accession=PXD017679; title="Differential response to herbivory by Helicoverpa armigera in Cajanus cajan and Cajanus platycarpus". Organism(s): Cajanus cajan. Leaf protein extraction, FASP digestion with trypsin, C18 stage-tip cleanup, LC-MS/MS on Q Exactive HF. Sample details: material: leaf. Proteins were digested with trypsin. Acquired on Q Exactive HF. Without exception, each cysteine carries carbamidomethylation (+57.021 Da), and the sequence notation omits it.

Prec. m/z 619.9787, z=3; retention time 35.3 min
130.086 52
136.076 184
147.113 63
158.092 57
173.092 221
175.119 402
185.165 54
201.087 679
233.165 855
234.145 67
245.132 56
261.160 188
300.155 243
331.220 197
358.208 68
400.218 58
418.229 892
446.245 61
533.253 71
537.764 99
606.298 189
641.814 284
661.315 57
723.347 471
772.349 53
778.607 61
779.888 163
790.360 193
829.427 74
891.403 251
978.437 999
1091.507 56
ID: AEVIYAHNGAVATDDRR
Chance of being right: 99%
Theoretical neutral mass: 1856.9129 Da; Intensity explained: 45%; Backbone bonds with an ion: 9 of 16; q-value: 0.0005; Residues whose order the peaks leave open: A1-E2, N8-D14
Peak annotations:
130.086 52 n/a
136.076 184 imm(Y)
147.113 63 n/a
158.092 57 y1-NH3
173.092 221 a2
175.119 402 y1
185.165 54 n/a
201.087 679 b2
233.165 855 n/a
234.145 67 n/a
245.132 56 n/a
261.160 188 n/a
300.155 243 b3
331.220 197 y2
358.208 68 n/a
400.218 58 n/a
418.229 892 n/a
446.245 61 y3
533.253 71 n/a
537.764 99 y10²⁺
606.298 189 y11²⁺
641.814 284 y12²⁺
661.315 57 n/a
723.347 471 y13²⁺
772.349 53 n/a
778.607 61 n/a
779.888 163 y14²⁺
790.360 193 n/a
829.427 74 y15²⁺
891.403 251 n/a
978.437 999 n/a
1091.507 56 n/a